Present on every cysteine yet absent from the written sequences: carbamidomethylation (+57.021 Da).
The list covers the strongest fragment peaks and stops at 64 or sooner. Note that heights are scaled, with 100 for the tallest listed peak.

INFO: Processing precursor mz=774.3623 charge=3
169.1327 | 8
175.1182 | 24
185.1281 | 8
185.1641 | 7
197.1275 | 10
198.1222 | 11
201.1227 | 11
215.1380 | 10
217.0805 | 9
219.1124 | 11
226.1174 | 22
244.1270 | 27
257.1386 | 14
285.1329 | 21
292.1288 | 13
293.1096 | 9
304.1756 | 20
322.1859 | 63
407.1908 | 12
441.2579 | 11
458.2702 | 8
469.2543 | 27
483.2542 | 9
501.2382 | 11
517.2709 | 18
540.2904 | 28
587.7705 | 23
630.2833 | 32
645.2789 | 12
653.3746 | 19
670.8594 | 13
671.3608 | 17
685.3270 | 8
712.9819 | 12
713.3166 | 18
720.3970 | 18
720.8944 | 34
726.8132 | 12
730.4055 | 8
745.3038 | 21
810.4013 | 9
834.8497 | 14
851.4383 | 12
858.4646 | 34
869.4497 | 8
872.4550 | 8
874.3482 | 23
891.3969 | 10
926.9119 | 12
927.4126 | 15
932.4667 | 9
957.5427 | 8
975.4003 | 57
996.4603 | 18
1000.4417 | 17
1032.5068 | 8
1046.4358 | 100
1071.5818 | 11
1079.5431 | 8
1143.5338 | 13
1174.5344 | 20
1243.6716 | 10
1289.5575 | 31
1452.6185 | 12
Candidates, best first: {"ALHFAISEYN[Deamidated]KATEDEYYR": "high, 99%"}
Theoretical neutral mass: 2320.0648 Da; Share of listed intensity explained: 70%; Bonds covered: 15 of 18; Source protein: Cystatin-S (CST4, P01036)
Annotation: 175.1182 y1, 185.1281 b2, 201.1227 internal-IS, 217.0805 internal-SE, 219.1124 internal-FA, 244.1270 internal-N[Deamidated]K, 257.1386 internal-HF-CO, 285.1329 internal-HF, 293.1096 internal-EY, 304.1756 b3-H2O, 322.1859 b3, 407.1908 internal-YN[Deamidated]K, 441.2579 a4, 469.2543 b4, 501.2382 y3, 540.2904 b5, 587.7705 y9++, 630.2833 y4, 645.2789 y10++, 653.3746 b6, 712.9819 y17+++, 713.3166 y17+++ 13C, 726.8132 y11++, 745.3038 y5, 834.8497 y13++, 851.4383 b8-H2O, 869.4497 b8, 874.3482 y6, 891.3969 y14++, 926.9119 y15++, 927.4126 y15++ 13C, 975.4003 y7, 1000.4417 y16++, 1032.5068 b9, 1046.4358 y8, 1174.5344 y9, 1289.5575 y10, 1452.6185 y11

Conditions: Sample species: Homo sapiens. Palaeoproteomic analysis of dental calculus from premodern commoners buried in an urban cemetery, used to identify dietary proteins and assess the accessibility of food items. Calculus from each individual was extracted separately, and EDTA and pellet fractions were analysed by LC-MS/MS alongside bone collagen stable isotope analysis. Sample details: material: dental calculus (archaeological). Enzyme: trypsin. Mass spectrometer Q Exactive Plus, fragmentation HCD.